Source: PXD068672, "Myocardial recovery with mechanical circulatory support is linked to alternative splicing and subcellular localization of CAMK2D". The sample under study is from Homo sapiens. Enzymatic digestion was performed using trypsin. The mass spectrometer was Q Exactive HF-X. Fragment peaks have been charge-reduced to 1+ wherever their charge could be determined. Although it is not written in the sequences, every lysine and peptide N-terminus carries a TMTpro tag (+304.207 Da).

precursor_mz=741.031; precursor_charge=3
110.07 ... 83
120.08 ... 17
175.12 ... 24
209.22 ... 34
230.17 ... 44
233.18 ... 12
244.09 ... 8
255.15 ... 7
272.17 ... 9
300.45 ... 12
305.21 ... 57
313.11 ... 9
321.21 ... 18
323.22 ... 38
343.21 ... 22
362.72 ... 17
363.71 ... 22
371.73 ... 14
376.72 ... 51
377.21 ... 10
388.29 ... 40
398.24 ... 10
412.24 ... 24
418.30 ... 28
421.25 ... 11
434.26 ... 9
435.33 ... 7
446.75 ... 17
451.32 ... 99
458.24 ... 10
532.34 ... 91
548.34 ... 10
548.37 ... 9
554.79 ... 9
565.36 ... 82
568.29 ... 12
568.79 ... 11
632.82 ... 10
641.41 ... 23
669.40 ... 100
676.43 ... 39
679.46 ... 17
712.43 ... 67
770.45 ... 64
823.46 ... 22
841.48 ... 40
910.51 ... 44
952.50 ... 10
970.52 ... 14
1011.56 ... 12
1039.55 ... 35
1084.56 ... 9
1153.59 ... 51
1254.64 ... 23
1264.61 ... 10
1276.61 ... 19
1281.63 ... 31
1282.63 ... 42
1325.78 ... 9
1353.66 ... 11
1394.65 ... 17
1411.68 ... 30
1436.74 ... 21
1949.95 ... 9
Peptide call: INHT(ph)ASENEEFNK
ID confidence: probable, 90%
Next best: INHTAS(ph)ENEEFNK, outside chance, 10%
Too few site-determining ions to place the modification firmly.
Chemical formula: C80[13C]14H148N21[15N]4O34P; Monoisotopic mass: 2220.0709 Da; Explained intensity: 59%; Cleavages seen: 9 of 12; Neutral mass: 2220.071 Da; Order taken from the database: T4-E7
What each peak is (best match): 451.32 y1, 565.36 y2, 712.43 y3, 841.48 y4, 970.52 y5, 1084.56 y6, 418.30 b1, 532.34 b2, 669.40 b3, 548.34 y2-NH3, 823.46 y4-H2O, 952.50 y5-H2O, 1353.66 y9-H2O, 376.72 b4-H3PO4++, 412.24 b5-H3PO4++, 910.51 b6-H3PO4, 1039.55 b7-H3PO4, 1153.59 b8-H3PO4, 1282.63 b9-H3PO4, 1411.68 b10-H3PO4, 641.41 a3, 244.09 int(EN), 110.07 Imm-H, 120.08 Imm-F, 305.21 cleaved tag